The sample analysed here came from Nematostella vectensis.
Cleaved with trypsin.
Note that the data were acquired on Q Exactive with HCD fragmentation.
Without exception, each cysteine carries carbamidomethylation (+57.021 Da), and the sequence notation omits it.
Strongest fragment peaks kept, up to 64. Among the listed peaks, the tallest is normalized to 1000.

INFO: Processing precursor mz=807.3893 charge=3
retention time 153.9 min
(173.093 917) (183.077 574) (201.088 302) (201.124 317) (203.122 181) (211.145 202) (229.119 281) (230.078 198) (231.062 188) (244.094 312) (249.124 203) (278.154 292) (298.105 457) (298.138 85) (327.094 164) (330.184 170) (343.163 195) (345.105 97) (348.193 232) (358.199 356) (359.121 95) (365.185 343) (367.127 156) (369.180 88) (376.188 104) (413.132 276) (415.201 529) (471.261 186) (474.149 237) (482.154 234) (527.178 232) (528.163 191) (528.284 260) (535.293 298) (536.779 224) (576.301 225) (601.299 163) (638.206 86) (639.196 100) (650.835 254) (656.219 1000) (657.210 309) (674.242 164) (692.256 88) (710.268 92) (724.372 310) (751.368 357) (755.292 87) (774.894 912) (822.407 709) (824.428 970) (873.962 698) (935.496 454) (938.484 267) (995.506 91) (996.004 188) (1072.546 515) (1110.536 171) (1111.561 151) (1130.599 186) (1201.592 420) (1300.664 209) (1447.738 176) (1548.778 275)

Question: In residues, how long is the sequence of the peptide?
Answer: 22 residues.

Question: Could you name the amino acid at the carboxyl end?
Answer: K, that is, lysine.

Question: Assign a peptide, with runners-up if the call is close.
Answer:
1. EADDNEVVTFVEHLASEGLSMK (99%)

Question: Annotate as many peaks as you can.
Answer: {"a(2)": 173.093, "b(2)-H2O": 183.077, "b(2)": 201.088, "VT internal": 201.124, "EV internal": 229.119, "DN internal": 230.078, "DD internal": 231.062, "NE internal": 244.094, "TF internal": 249.124, "y(2)": 278.154, "b(3)-H2O": 298.105, "VTF-H2O internal": 330.184, "NEV internal": 343.163, "DDN internal": 345.105, "VTF internal": 348.193, "DNE internal": 359.121, "y(3)": 365.185, "y(7)^2": 376.188, "b(4)-H2O": 413.132, "DDNE internal": 474.149, "b(5)-H2O": 527.178, "b(5)-NH3": 528.163, "y(5)": 535.293, "y(10)^2": 536.779, "y(11)^2": 601.299, "y(12)^2": 650.835, "b(6)-H2O": 656.219, "y(13)^2": 724.372, "y(7)": 751.368, "b(7)-H2O": 755.292, "y(14)^2": 774.894, "y(8)": 822.407, "y(15)^2": 824.428, "y(16)^2": 873.962, "y(9)": 935.496, "y(17)^2": 938.484, "y(18)^2": 995.506, "y(18)^2 isotope": 996.004, "y(10)": 1072.546, "y(20)^2": 1110.536, "y(11)": 1201.592, "y(12)": 1300.664, "y(13)": 1447.738, "y(14)": 1548.778}

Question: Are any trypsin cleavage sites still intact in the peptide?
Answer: No.

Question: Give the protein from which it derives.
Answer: Cytochrome P450 (NEMVEDRAFT_v1g202906, A7RVW5), residues 305 to 326.